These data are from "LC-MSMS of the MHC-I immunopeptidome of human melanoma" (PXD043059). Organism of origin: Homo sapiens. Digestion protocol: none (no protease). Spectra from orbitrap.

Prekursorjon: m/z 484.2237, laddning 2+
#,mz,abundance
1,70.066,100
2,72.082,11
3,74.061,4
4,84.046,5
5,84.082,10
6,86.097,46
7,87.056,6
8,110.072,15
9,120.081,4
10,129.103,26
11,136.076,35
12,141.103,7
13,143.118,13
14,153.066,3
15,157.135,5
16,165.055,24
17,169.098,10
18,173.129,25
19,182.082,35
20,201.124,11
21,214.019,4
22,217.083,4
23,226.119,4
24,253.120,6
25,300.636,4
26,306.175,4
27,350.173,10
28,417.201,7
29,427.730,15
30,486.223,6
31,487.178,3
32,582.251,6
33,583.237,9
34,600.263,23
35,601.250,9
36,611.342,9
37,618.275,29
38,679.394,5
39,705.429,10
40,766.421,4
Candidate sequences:
1. LSDTSNPAY	99%
Monoisotopic mass: 966.4294 Da; Matched intensity: 66%; Observed mass: 966.433 Da; Order not shown by the fragments: L1-S2, D3-T4, S5-N6
Labelled peaks: immonium P at 70.07, immonium T at 74.06, immonium L/I at 86.10, immonium N at 87.06, immonium Y at 136.08, int. PA-CO at 141.10, int. PA at 169.10, a2 at 173.13, y1 at 182.08, b2 at 201.12, int. DT at 217.08, y2 at 253.12, y3 at 350.17, b4 at 417.20, b5-H2O at 486.22, b6-H2O at 600.26, b6-NH3 at 601.25, b6 at 618.28